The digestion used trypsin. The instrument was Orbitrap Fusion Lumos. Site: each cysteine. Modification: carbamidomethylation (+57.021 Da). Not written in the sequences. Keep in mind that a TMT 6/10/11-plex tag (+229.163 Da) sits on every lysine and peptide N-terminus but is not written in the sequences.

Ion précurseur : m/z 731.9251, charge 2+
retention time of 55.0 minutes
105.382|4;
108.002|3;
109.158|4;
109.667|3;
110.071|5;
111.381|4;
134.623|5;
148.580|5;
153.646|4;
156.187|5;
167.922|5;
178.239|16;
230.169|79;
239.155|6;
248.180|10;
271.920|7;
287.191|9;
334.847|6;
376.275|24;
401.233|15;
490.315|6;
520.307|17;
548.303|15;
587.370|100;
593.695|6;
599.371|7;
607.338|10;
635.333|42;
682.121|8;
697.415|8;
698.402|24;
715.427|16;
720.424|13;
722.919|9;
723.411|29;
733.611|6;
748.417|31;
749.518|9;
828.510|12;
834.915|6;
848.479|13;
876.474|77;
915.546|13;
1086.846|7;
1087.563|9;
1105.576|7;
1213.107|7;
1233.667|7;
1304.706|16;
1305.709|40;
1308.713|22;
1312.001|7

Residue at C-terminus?
Lysine, i.e. K.

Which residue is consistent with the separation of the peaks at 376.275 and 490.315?
The step is 114.040; asparagine (N) has residue mass 114.043 and matches it.

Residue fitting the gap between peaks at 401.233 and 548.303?
The interval measures 147.070 and matches phenylalanine (F), residue mass 147.068.

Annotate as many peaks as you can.
intact tag	230.169
b1+	287.191
y1+	376.275
b2+	401.233
y2+	490.315
a3+	520.307
b3+	548.303
y3+	587.370
a4+	607.338
b4+	635.333
y4-H2O+	697.415
y4-NH3+	698.402
y4+	715.427
a5+	720.424
precursor-H2O++	722.919
precursor-NH3++	723.411
b5+	748.417
y5+	828.510
a6+	848.479
b6+	876.474
y6+	915.546
b8+	1087.563

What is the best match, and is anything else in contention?
GNFSIQPNK, probability 99%

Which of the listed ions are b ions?
b1, b2, b3, b4, b5, b6 and b8.

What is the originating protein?
NADH-cytochrome b5 reductase (CYB5R1, A0ABI7XJ57), residues 159 to 167.

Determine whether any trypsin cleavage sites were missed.
Missed cleavages: none.

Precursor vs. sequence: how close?
The error is +0.7 ppm relative to the theoretical m/z of 731.9246.